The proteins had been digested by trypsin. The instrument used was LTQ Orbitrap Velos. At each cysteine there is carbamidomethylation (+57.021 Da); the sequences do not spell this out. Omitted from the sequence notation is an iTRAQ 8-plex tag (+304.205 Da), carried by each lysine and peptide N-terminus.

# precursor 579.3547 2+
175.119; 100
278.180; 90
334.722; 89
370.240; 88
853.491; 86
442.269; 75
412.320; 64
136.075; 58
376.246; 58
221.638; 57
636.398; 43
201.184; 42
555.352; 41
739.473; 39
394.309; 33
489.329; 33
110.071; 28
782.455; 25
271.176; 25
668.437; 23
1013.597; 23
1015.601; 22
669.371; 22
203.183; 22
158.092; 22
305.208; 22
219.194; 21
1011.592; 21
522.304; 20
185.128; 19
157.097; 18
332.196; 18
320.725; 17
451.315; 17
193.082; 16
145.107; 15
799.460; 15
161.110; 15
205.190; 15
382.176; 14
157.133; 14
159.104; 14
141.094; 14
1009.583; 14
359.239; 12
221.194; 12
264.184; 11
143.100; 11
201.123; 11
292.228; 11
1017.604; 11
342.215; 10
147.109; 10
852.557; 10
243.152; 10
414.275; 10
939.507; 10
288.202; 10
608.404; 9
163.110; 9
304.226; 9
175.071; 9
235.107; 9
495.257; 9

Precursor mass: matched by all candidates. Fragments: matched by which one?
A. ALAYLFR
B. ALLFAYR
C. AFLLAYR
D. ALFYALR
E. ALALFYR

ALFYALR, listed as D.

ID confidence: 99%
Assignments: 175.119 y1, 288.202 y2, 359.239 y3, 522.304 y4, 669.371 y5, 782.455 y6, 376.246 b1, 489.329 b2, 636.398 b3, 799.460 b4, 158.092 y1-NH3, 271.176 y2-NH3, 342.215 y3-NH3, 608.404 a3, 382.176 FYA internal, 495.257 LFYA internal, 136.075 Imm-Y